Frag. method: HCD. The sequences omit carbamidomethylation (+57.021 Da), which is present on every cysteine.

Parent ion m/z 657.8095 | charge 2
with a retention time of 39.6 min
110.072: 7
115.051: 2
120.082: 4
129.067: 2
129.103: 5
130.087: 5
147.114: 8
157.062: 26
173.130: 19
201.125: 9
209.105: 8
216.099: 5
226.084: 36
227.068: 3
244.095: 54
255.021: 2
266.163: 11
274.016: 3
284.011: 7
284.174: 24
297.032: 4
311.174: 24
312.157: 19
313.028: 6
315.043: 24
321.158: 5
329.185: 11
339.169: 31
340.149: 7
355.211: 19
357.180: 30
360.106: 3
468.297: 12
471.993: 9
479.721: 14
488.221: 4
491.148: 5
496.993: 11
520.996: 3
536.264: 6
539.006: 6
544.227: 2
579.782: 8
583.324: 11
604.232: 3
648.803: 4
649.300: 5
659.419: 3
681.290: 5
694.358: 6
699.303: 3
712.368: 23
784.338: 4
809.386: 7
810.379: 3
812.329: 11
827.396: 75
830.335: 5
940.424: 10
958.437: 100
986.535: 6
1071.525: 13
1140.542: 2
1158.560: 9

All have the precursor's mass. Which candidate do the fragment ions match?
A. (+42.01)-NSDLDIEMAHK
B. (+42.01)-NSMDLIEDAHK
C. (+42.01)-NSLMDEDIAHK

Answer: C

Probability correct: 99%
Labelled peaks: 110.072: immonium H; 129.067: a1; 129.103: y1-H2O; 130.087: y1-NH3; 147.114: y1; 157.062: b1; 173.130: SL-CO internal; 201.125: SL internal; 209.105: AH internal; 216.099: a2; 226.084: b2-H2O; 227.068: b2-NH3; 244.095: b2; 266.163: y2-H2O; 284.174: y2; 329.185: a3; 339.169: b3-H2O; 340.149: b3-NH3; 355.211: y3; 357.180: b3; 360.106: DED internal; 468.297: y4; 479.721: y8^2+; 488.221: b4; 491.148: MDED internal; 536.264: y9^2+; 579.782: y10^2+; 583.324: y5; 648.803: prec-H2O^2+; 649.300: prec-NH3^2+; 694.358: y6-H2O; 712.368: y6; 809.386: y7-H2O; 827.396: y7; 940.424: y8-H2O; 958.437: y8; 1071.525: y9; 1140.542: y10-H2O; 1158.560: y10